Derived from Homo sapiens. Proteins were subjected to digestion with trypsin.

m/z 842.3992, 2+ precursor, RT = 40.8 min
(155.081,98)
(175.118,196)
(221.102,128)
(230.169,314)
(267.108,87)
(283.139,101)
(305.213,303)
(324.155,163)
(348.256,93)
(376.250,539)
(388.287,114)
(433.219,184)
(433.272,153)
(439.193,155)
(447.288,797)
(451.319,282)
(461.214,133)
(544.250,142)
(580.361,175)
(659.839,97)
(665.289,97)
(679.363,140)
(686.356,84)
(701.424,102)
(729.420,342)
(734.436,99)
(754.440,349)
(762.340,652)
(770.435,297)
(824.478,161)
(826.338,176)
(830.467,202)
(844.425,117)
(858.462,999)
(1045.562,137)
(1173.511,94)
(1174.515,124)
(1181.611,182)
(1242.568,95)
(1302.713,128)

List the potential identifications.
[+304.2071]-AAPGQEPPEHM[+15.9949]AE 0.98

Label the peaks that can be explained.
b6 858.462
b2 447.288
y7-CH4SO 762.340
b1 376.250
b5 729.420
cleaved tag 305.213
a6 830.467
b9 1181.611
y7 826.338
int EPP 324.155
y4-CH4SO 439.193
int PPEH 461.214
y11-CH4SO M+1 1174.515
a5 701.424
int PGQ 283.139
b10++ 659.839
y6-CH4SO 665.289
y11-CH4SO 1173.511
a1 348.256

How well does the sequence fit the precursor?
The expected m/z is 842.4020, making the error -3.3 ppm.